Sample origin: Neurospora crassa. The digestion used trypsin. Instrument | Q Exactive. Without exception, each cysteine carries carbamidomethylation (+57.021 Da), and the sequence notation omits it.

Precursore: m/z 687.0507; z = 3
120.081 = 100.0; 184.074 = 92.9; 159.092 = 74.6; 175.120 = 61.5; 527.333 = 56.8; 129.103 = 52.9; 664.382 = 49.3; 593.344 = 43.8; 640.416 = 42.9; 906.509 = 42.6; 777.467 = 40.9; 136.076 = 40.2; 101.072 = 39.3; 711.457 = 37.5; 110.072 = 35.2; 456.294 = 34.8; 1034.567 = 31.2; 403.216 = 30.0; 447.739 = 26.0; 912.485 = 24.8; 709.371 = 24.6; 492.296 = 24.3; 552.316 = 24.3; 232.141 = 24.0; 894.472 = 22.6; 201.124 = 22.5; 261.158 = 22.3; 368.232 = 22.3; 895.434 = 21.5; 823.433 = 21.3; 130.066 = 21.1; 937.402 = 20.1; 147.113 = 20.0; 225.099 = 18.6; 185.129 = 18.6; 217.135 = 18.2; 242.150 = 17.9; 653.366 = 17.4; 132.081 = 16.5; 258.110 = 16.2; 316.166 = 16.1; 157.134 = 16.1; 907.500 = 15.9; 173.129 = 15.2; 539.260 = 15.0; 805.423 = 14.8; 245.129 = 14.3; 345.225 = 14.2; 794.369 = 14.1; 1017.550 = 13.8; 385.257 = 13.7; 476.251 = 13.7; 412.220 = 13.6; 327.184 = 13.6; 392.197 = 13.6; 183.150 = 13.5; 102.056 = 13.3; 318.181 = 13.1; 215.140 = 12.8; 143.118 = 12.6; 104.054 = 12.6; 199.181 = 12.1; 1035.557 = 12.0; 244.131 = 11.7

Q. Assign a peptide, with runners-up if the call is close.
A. HSLTLTSTALQELATFIGR, fairly confident

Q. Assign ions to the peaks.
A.
mz,ion
101.072,imm(Q)
102.056,imm(E)
110.072,imm(H)
120.081,imm(F)
175.120,y1
225.099,b2
232.141,y2
318.181,b6-H2O^2+
327.184,b6^2+
345.225,y3
412.220,b8-H2O^2+
447.739,b9-H2O^2+
492.296,y4
552.316,b5
593.344,y5
653.366,b6
664.382,y6
777.467,y7
823.433,b8-H2O
894.472,b9-H2O
906.509,y8
912.485,b9
1017.550,y9-NH3
1034.567,y9

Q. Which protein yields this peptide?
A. DNA polymerase epsilon subunit B (NCU10155, Q7S126), residues 97 to 115.

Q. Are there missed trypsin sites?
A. No site was missed.